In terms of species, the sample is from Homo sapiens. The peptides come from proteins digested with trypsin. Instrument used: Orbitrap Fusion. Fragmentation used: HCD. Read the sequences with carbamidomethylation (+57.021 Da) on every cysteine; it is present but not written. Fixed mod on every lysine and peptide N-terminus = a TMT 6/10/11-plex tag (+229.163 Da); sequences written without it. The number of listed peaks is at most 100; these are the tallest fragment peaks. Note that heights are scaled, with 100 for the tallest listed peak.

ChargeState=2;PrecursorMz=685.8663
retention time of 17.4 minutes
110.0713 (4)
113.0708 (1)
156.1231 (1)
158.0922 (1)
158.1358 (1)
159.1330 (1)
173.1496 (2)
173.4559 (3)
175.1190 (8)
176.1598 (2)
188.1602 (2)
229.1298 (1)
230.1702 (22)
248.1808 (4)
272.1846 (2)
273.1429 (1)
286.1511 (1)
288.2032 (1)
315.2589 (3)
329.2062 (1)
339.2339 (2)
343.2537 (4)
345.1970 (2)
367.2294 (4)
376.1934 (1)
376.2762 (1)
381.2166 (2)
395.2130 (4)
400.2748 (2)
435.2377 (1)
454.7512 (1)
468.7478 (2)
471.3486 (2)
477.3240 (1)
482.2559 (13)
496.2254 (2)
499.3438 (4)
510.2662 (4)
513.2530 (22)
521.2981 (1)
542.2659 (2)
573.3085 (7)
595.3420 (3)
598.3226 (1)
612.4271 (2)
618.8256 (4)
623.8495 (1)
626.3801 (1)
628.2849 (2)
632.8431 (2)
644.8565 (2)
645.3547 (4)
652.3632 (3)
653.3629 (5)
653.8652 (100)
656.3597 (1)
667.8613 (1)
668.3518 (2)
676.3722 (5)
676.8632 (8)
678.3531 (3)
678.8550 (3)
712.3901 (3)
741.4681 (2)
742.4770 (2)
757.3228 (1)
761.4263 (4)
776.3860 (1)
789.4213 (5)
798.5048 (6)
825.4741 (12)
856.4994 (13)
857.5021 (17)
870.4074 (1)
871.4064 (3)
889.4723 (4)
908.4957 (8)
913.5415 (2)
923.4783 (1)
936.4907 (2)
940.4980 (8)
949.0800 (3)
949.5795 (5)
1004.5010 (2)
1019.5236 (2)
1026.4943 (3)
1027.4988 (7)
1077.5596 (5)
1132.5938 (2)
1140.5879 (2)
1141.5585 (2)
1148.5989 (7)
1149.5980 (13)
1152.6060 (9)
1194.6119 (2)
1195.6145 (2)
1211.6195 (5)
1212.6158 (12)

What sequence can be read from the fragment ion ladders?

For the precursor at m/z 685.8663 in charge state 2+, the neutral mass is 1369.718 Da.

Here is the y series, read from the C-terminus and starting from water plus a proton (19.018):
y1 175.1190: +156.1012 = R
y2 288.2032: +113.0842 = L/I
y3 435.2377: +147.0345 = M(+15.99)
y? 776.3860: +341.1483 = a gap that this step does not resolve
y? 889.4723: +113.0863 = L/I
y? 1004.5010: +115.0287 = D
The whole peptide (MH+) lies 366.22 above the last y ion, matching H with the terminal +229.16

b ladder, read from the N-terminal end, beginning with a proton (1.007):
b1 367.2294: +366.2221 = H with the terminal +229.16
b2 482.2559: +115.0265 = D
b3 595.3420: +113.0861 = L/I
b4 652.3632: +57.0212 = G
b5 789.4213: +137.0581 = H
b6 936.4907: +147.0694 = F
How far from the last b ion to MH+ minus water? 416.22 = a gap that this step does not resolve

With a calculated mass of 1369.713 Da, HDLGHFM(+15.99)LR is the matched peptide. Telling L from I takes more than these masses.

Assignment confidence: very strong
Ion assignments: precursor-CH4SO++ (653.8652); tag ion (230.1702); b2 (482.2559); y7-CH4SO (825.4741); y1 (175.1190); precursor-H2O++ (676.8632); a6 (908.4957); y8-CH4SO (940.4980); b5 (789.4213); immonium H (110.0713); y7 (889.4723); a5 (761.4263); b1 (367.2294); b5++ (395.2130); b3 (595.3420); b4 (652.3632); y6-CH4SO (712.3901); b6 (936.4907); b7++ (542.2659); a1 (339.2339); b6++ (468.7478); y8 (1004.5010); b7-CH4SO (1019.5236); y1-NH3 (158.0922); y2 (288.2032); y6 (776.3860); y3 (435.2377)
Another precursor seems to contribute: LGVIEDHSNR (2+, m/z 684.88): y3 (376.1934); b2 (400.2748); b3 (499.3438); y4 (513.2530); b4 (612.4271); b5 (741.4681); y6 (757.3228); b6 (856.4994); y7 (870.4074); y9 (1026.4943)